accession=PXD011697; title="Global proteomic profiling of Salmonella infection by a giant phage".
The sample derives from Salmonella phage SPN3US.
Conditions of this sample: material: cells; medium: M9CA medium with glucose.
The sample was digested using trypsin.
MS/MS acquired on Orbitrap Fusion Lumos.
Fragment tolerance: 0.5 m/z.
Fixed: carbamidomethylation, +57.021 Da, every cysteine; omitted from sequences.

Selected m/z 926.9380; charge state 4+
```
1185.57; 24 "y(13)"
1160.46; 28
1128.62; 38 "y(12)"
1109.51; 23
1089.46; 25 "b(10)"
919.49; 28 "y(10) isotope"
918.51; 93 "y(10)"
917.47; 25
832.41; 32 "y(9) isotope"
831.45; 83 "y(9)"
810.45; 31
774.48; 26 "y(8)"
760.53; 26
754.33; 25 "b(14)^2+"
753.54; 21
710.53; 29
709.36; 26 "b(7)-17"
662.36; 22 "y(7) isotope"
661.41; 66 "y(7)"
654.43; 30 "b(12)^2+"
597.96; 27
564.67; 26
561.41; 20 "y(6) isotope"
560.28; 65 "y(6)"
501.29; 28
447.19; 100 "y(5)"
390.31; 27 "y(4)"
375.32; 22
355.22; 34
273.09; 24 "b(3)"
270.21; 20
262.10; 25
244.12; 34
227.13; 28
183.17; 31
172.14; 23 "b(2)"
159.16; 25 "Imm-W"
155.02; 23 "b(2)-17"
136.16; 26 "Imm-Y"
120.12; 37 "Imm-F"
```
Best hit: GNTPEQVPEHM(ox)ASLWGDYTFNEGPLSGLTLGTGGR
Certainty: high, 90%
Calculated mass: 3703.7213 Da
Mass error: +0.4 ppm
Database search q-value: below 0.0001
Observed mass: 3703.723 Da